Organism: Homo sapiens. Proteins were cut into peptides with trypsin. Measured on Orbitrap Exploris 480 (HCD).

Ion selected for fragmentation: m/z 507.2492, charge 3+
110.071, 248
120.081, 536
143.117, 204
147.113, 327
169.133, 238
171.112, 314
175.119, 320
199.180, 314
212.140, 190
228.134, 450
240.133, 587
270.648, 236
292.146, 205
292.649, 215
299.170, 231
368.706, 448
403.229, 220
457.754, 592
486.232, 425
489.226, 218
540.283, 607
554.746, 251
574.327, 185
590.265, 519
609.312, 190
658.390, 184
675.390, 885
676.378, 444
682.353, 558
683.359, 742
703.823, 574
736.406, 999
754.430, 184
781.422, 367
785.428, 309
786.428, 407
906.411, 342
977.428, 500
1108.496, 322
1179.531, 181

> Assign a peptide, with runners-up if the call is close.
- IGGLAMAC[+57.0215]HDSFLK: 0.99

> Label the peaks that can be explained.
703.823: y_13++, 120.081: immonium F, 590.265: y_10++, 977.428: y_8, 228.134: b_3, 906.411: y_7, 147.113: y_1, 1108.496: y_9, 171.112: b_2, 554.746: y_9++, 110.071: immonium H, 299.170: int(GGLA), 489.226: y_8++, 143.117: a_2, 609.312: y_5, 1179.531: y_10

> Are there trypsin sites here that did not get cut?
Zero missed sites.

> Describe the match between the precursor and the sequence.
The deviation from the calculated m/z of 507.2514 is -4.3 ppm.